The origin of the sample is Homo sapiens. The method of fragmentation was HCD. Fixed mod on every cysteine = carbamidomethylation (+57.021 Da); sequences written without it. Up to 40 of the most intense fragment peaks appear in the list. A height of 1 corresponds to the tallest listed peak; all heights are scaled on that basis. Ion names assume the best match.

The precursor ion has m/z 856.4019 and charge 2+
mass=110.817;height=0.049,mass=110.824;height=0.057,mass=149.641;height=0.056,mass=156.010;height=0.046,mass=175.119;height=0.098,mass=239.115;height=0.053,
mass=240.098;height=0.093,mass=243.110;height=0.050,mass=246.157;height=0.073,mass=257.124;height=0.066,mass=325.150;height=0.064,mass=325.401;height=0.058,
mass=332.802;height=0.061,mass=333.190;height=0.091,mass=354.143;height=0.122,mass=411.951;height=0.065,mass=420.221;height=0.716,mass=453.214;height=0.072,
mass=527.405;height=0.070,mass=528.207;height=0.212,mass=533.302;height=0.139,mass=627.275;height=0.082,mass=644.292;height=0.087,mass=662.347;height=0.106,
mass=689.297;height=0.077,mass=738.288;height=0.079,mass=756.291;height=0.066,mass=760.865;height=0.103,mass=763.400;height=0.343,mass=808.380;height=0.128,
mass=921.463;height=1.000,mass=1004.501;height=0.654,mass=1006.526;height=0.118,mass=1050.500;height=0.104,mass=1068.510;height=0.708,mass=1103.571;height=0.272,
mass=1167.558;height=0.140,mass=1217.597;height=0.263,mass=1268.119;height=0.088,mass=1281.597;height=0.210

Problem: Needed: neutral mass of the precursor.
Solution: Subtract 1.00728 from the m/z and multiply the result by 2: 1710.789 Da.

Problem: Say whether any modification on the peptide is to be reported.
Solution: Yes (oxidation on M7).

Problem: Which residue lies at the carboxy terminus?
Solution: Arginine [R].

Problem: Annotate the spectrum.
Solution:
y(1) +R	175.119
y(2) +A	246.157
y(3) +S	333.190
y(4) +S	420.221
y(5) +I	533.302
y(6) +E	662.347
y(7) +T	763.400
y(9) +GT	921.463
y(10) +M(ox)	1068.510
y(11) +V	1167.558
y(12) +N	1281.597
b(6)	644.292
y(10)-CH4SO	1004.501
y(10)-H2O	1050.500
y(11)-CH4SO	1103.571
y(14)-NH3 2+	760.865
b(5)-NH3	528.207
b(6)-NH3	627.275
int. QN	243.110
int. QQ	257.124

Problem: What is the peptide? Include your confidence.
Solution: SSQQNVM(ox)GTTEISSAR (0.99)

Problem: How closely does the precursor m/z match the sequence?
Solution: The error is +2.9 ppm, given a calculated m/z of 856.3994.

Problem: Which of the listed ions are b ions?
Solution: b6.